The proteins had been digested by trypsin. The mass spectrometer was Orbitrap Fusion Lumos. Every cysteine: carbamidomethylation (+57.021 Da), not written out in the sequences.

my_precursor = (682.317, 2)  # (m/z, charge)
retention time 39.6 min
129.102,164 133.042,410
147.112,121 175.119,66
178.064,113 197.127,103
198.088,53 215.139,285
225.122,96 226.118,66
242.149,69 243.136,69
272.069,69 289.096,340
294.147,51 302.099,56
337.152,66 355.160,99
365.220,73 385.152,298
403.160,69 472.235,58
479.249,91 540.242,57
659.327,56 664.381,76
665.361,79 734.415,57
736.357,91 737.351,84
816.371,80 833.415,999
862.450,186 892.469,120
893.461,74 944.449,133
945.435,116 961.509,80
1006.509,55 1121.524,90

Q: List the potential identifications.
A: ELCQPGAENAFK
Reliability: 99%
Not ruled out: n/a

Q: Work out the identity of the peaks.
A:
- y1+, 147.11
- y3+, 365.22
- y7+, 736.36
- y8+, 833.42
- y10+, 1121.52
- b2+, 243.14
- b3+, 403.16
- y1-H2O+, 129.10
- y9-NH3+, 944.45
- y9-H2O++, 472.24
- b2-H2O+, 225.12
- b3-H2O+, 385.15
- a2+, 215.14
- QP internal, 226.12
- CQ internal, 289.10
- PGAE internal, 355.16
- PGAENA internal, 540.24
- imm C(cam), 133.04

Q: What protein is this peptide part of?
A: Collectrin (CLTRN, Q9HBJ8), residues 15 to 26.

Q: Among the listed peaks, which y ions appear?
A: y1, y3, y7, y8 and y10.